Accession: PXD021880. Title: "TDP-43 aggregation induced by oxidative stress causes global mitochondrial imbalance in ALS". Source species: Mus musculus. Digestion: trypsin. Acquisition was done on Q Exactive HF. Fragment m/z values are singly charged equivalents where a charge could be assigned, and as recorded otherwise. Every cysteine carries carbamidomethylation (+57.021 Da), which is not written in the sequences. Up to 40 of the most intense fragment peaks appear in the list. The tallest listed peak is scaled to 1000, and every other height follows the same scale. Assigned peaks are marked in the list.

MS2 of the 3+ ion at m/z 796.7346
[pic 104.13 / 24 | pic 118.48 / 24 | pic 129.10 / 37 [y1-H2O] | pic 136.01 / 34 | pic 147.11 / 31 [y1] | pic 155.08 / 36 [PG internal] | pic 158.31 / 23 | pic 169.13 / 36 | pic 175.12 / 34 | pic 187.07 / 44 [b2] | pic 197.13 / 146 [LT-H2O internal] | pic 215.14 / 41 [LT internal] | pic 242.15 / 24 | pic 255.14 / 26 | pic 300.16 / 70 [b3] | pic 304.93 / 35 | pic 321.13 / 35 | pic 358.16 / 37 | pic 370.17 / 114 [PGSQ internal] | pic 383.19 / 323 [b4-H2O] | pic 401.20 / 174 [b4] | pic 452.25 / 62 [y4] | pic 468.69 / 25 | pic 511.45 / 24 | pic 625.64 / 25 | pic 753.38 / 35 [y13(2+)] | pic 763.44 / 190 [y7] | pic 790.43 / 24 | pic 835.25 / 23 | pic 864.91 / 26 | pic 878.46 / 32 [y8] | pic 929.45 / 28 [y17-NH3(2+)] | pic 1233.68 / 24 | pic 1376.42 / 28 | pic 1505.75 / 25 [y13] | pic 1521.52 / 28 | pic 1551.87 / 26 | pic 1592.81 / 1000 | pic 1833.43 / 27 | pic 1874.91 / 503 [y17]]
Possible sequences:
1) DALTLPGSQPQNCKDPTLSFAK (0.90)
Modifications: only the fixed ones
Formula: C103H166N28O35S
Intensity explained: 54%
Backbone bonds with an ion: 9 of 21
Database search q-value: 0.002
Source protein: TATA box-binding protein-associated factor RNA polymerase I subunit C (Taf1c, Q6PDZ2)
Location: 33-54
Protein's organism: Mus musculus
Measured neutral mass: 2387.182 Da
Order taken from the database: D1-A2, P6-Q9, P10-K14, P16-L18, S19-A21